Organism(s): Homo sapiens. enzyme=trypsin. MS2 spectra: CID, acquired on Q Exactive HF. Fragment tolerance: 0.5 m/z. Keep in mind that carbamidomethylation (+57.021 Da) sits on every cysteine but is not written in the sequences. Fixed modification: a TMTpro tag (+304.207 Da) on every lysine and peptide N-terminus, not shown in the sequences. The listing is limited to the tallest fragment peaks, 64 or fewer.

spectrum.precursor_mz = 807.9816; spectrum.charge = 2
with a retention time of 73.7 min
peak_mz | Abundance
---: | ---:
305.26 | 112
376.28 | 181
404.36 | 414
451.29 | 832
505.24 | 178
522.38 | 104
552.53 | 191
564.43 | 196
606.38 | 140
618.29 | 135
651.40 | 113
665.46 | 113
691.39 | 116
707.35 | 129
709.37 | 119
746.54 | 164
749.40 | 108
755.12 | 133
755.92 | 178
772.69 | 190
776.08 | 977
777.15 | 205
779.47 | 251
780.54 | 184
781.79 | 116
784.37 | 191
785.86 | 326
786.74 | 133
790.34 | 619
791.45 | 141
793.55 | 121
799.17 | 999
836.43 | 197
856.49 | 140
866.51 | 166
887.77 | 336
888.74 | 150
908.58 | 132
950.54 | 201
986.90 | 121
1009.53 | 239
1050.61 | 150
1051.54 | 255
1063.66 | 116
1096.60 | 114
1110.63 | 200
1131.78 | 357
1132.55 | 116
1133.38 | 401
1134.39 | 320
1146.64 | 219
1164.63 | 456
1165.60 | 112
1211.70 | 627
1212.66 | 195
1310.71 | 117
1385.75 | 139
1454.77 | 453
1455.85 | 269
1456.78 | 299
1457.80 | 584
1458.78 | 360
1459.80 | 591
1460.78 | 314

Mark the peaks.
376.28,a1
404.36,b1
451.29,y1
505.24,b2 or y6^2
564.43,y2
606.38,b3
665.46,y3
707.35,b4
779.47,y4
799.17,prec-H2O^2
836.43,b5
908.58,y5
950.54,b6
1009.53,y6
1051.54,b7
1110.63,y7
1146.64,b8-H2O
1164.63,b8
1165.60,b8 M+1
1211.70,y8
1212.66,y8 M+1

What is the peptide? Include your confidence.
VTTTENTIK (almost certain)

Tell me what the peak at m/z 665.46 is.
You are looking at y3 at m/z 665.46, which corresponds to the last 3 residues (TIK), charge 1+.